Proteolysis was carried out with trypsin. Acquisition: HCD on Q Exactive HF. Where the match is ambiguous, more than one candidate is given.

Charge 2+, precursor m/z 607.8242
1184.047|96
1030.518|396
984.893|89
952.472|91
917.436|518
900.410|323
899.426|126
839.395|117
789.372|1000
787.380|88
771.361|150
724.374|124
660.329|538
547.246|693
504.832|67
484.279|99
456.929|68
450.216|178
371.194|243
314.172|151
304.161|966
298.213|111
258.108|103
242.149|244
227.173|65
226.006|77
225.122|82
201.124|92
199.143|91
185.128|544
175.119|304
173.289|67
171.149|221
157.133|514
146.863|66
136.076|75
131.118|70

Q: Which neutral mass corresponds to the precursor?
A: That works out to 1213.634 Da: (m/z − 1.00728) × 2.

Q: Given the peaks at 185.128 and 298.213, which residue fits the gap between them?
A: Peak-to-peak difference 113.085; matches leucine or isoleucine (L/I), residue mass 113.084.

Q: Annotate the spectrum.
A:
175.119 → y1
304.161 → y2
547.246 → y5
660.329 → y6
789.372 → y7
917.436 → y8
1030.518 → y9
185.128 → b2
298.213 → b3
771.361 → y7-H2O
899.426 → y8-H2O
900.410 → y8-NH3
450.216 → y8-H2O 2+
157.133 → a2
227.173 → internal LL
242.149 → internal LQ
258.108 → internal QE
371.194 → internal LQE
484.279 → internal LLQE

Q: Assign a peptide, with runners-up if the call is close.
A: ALLQELGADER
Confidence: 99%
Lower-ranked matches: none found

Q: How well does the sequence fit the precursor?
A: We calculate m/z 607.8224, so the error is +2.9 ppm.

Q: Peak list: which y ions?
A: y1, y2, y5, y6, y7, y8 and y9.